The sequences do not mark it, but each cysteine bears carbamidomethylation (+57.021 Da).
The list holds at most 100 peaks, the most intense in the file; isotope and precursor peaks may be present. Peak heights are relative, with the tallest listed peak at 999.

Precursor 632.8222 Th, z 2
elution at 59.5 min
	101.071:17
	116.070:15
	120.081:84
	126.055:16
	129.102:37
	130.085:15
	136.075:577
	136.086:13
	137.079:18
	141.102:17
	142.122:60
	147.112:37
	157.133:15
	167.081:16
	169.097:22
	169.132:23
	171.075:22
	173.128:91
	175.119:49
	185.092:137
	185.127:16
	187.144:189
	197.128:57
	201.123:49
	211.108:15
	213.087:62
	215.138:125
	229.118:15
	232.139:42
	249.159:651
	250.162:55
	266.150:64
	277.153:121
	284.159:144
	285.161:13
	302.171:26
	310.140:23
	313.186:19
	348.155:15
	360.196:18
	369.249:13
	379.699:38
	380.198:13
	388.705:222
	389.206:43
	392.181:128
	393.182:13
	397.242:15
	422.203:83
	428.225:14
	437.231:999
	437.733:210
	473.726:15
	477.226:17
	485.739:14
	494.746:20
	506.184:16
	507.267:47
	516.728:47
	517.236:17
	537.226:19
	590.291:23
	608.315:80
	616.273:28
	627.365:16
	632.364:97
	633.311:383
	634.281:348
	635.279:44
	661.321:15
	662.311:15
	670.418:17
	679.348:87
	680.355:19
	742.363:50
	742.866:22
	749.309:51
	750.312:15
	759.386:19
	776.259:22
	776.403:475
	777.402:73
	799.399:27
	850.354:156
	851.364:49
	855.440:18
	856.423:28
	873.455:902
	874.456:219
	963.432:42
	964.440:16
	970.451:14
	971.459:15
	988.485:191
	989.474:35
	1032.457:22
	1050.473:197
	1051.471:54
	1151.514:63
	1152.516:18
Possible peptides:
1. YIDPPATFQGR (prob. 0.99)
Modified residues: none
Explained intensity: 66%
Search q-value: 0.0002
Precursor neutral mass: 1263.630 Da
Fragment assignments: 437.231: y_8 2+, 873.455: y_8, 249.159: a_2, 136.075: imm(Y), 776.403: y_7, 388.705: y_7 2+, 874.456: y_8 13C, 437.733: y_8 2+ 13C, 988.485: y_9, 185.092: DP-CO internal, 392.181: b_3, 277.153: b_2, 679.348: y_6, 120.081: imm(F), 608.315: y_5, 777.402: y_7 13C, 266.150: PPA internal, 213.087: DP internal, 250.162: a_2 13C, 175.119: y_1, 201.123: ID-CO internal, 507.267: y_4, 389.206: y_7 2+ 13C, 232.139: y_2, 379.699: y_7-H2O 2+, 856.423: y_8-NH3, 310.140: DPP internal, 169.097: PA internal, 494.746: y_9 2+, 680.355: y_6 13C, 855.440: y_8-H2O, 360.196: y_3, 137.079: imm(Y) 13C, 101.071: imm(Q), 141.102: PA-CO internal, 229.118: ID internal, 971.459: y_9-NH3, 485.739: y_9-H2O 2+, 428.225: y_8-H2O 2+, 380.198: y_7-H2O 2+ 13C, 393.182: b_3 13C

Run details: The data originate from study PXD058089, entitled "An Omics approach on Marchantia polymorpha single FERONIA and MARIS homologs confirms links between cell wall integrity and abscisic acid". Origin (species): Marchantia polymorpha. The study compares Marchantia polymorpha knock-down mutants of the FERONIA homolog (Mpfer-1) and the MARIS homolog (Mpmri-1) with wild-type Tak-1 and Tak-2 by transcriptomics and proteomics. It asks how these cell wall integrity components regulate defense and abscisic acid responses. Conditions of this sample: run type: fraction series; material: thallus with rhizoids; pooled conditions: Tak-1, Tak-2, Mpfer-1, Mpmri-1; extract: strong cation exchange fractionation; fraction: SCX fraction 6. Proteins were subjected to digestion with trypsin. Measured on Q Exactive Plus (HCD).